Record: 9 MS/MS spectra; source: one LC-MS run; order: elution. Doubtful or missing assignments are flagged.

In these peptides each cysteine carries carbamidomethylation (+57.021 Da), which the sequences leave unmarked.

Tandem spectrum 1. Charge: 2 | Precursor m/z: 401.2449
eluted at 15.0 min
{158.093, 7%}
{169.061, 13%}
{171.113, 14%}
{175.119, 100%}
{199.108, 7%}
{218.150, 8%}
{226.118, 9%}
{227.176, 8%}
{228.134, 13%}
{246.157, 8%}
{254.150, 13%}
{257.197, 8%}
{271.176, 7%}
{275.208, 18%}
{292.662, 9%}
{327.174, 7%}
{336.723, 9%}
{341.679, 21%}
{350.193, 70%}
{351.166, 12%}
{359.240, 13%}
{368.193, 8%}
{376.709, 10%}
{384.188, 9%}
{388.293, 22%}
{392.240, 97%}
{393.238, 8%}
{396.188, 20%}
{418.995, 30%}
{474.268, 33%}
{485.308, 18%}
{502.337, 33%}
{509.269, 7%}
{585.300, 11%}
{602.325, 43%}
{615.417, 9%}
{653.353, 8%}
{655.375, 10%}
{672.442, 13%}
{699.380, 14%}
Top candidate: EGLNLKK - confident
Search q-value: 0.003
Marked peaks:
| m/z | ion |
|---|---|
| 169.061 | b2-H2O |
| 257.197 | y2-H2O |
| 275.208 | y2 |
| 336.723 | y6²⁺ |
| 388.293 | y3 |
| 392.240 | p-H2O²⁺ |
| 396.188 | b4-H2O |
| 485.308 | y4-NH3 |
| 502.337 | y4 |
| 509.269 | b5-H2O |
| 615.417 | y5 |
| 655.375 | b6 |
| 672.442 | y6 |
Likely interfering peptide: TPQDIAR/2 at m/z 400.72, with y1 175.119, b2 199.108, y2 246.157, y3 359.240, y4 474.268, y5 602.325, y6 699.380

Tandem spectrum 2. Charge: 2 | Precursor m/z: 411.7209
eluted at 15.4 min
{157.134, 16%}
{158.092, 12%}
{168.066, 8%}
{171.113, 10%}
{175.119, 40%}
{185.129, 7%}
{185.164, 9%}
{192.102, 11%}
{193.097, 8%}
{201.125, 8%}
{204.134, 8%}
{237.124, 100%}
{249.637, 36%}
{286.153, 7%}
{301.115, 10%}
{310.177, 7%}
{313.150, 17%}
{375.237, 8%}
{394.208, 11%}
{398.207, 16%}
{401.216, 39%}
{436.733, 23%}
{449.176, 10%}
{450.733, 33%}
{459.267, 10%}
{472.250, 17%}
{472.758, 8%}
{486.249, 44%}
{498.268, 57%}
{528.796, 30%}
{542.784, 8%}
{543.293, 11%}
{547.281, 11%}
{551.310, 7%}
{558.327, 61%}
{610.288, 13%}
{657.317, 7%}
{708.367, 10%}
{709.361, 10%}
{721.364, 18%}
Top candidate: IVNGEYK - tentative
Marked peaks:
| m/z | ion |
|---|---|
| 185.164 | a2 |
| 310.177 | y2 |
| 610.288 | y5 |
| 709.361 | y6 |

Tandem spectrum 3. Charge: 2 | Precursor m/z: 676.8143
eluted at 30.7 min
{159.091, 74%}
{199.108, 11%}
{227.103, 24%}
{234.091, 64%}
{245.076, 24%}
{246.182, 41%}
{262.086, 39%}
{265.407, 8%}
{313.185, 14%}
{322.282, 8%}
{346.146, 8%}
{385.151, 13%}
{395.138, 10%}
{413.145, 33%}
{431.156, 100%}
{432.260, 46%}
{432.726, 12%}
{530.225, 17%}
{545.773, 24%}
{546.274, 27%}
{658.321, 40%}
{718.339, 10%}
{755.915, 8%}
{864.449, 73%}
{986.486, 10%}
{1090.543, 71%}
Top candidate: no confident match

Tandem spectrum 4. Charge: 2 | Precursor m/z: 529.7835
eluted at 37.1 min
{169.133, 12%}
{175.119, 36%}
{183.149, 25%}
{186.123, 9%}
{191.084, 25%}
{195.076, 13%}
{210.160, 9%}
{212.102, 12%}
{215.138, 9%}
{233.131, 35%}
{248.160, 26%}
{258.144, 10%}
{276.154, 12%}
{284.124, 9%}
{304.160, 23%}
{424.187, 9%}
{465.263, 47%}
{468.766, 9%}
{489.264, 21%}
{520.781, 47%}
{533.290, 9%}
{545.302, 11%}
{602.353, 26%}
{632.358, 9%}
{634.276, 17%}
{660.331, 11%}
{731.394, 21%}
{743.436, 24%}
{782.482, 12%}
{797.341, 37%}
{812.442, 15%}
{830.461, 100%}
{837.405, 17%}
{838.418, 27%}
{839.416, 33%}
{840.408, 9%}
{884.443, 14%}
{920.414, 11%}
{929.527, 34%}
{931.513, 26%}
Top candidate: ELRDELQR - tentative
Marked peaks:
| m/z | ion |
|---|---|
| 175.119 | y1 |
| 215.138 | a2 |
| 465.263 | y7²⁺ |
| 520.781 | p-H2O²⁺ |
| 545.302 | y4 |
| 660.331 | y5 |
| 884.443 | b7 |
| 929.527 | y7 |
Likely interfering peptide: KVVELGGVEK/2 at m/z 529.32, with y2 276.154, y5 489.264, y6 602.353, y7 731.394, b8 782.482, y8 830.461

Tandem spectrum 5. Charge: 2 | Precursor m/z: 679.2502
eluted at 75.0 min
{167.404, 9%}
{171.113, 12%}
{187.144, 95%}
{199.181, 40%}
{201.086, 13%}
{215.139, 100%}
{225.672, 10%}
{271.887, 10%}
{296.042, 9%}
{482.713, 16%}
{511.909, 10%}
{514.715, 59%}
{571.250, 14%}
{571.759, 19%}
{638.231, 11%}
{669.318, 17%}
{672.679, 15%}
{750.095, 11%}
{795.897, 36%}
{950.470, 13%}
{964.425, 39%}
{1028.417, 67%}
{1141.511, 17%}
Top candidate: no reliable match

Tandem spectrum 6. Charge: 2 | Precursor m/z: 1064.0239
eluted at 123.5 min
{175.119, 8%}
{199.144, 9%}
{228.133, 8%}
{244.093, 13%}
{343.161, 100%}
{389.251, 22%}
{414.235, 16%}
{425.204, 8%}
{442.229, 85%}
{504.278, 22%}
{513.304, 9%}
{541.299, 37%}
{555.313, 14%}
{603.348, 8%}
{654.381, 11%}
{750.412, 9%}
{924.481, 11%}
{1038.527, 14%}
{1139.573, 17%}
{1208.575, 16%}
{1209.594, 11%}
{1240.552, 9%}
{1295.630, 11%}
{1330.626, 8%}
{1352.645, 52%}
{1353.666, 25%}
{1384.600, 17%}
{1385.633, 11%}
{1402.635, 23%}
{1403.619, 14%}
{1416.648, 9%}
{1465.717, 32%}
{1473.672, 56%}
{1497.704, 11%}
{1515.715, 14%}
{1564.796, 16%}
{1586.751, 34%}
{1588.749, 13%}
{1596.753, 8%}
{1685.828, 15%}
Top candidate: no reliable match

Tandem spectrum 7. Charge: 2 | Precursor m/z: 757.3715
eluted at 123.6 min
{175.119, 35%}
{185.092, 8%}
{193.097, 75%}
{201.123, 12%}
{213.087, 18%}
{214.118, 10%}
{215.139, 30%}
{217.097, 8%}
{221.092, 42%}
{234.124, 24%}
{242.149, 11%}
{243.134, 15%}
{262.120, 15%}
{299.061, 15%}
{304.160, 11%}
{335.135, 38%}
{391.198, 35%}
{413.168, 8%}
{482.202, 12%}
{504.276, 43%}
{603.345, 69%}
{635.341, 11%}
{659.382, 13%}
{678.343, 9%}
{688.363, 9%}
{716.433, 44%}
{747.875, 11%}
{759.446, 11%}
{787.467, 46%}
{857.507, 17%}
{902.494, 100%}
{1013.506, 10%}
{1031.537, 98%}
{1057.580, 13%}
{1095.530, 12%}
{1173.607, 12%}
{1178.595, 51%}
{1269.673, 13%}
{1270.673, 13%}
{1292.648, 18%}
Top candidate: no peptide assigned
Part of the spectrum fits: GYNFEDAIVISER/2 at m/z 756.87, with y1 175.119, b2 221.092, y2 304.160, b3 335.135, b4 482.202, y4 504.276, y5 603.345, y6 716.433, y7 787.467, y8 902.494, y9 1031.537, y11 1292.648

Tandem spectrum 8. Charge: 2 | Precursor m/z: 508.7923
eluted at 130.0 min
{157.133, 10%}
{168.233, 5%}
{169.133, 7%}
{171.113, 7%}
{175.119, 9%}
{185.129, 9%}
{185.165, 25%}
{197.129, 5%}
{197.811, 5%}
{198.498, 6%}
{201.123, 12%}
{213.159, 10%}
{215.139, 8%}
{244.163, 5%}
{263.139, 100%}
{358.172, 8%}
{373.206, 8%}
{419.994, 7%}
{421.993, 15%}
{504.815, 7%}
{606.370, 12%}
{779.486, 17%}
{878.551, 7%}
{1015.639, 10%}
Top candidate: no reliable match

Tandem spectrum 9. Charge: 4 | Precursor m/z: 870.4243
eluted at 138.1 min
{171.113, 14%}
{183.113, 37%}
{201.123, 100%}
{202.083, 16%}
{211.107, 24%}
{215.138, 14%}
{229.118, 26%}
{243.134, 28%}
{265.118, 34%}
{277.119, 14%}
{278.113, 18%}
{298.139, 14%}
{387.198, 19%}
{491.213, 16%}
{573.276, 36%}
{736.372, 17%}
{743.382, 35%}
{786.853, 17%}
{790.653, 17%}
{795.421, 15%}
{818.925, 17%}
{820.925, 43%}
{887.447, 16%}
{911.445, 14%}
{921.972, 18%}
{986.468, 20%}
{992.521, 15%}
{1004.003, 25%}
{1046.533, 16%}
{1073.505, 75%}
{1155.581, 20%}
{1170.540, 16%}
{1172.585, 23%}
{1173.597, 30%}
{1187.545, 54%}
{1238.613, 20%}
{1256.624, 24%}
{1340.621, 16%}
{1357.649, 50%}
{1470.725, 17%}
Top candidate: no confident match

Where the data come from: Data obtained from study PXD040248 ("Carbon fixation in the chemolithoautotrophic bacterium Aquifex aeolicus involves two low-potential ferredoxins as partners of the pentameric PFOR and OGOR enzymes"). Taxon: Aquifex aeolicus. The sample: strain: VF5; material: cells; medium: SME mineral medium with H2/CO2 and thiosulfate; time: late exponential phase; extract: soluble fraction. For digestion, trypsin was used. Tandem mass spectra were obtained on Q Exactive by means of HCD fragmentation.